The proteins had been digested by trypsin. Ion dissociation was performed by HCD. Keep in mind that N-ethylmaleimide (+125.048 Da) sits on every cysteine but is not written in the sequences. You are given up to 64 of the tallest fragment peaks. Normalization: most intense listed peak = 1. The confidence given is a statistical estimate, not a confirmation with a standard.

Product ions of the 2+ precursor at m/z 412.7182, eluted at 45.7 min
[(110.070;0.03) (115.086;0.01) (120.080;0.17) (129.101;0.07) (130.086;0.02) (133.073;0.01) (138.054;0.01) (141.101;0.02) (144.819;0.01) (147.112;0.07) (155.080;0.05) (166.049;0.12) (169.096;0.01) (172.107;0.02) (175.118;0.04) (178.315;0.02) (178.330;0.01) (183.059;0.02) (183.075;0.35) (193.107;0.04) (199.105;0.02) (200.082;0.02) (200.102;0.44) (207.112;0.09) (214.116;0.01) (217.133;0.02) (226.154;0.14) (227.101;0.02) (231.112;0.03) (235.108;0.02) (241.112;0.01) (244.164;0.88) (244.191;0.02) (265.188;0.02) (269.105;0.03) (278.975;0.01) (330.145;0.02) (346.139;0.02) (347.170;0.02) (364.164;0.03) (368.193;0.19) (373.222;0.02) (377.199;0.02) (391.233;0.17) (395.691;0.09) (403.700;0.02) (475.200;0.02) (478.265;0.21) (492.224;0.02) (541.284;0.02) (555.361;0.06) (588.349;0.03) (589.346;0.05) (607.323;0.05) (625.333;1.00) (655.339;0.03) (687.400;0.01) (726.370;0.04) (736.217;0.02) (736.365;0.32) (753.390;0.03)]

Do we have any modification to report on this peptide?
Negative.

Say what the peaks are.
y1 = 147.11; y2 = 244.16; y3 = 391.23; y4 = 478.27; y5 = 625.33; y6 = 753.39; y6++ = 377.20; b2 = 200.10; b3 = 347.17; y1-H2O = 129.10; y1-NH3 = 130.09; y2-H2O = 226.15; y3-H2O = 373.22; y5-H2O = 607.32; y6-NH3 = 736.37; y6-H2O++ = 368.19; b2-NH3 = 183.08; b3-NH3 = 330.15; a2 = 172.11; internal FS-CO = 207.11; internal FS = 235.11; imm. F = 120.08

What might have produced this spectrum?
  AQFSFPK | 0.99

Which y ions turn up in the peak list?
y1, y2, y3, y4, y5 and y6.

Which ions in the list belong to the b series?
b2 and b3.

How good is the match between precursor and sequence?
With a calculated m/z of 412.7187, the error comes to -1.2 ppm.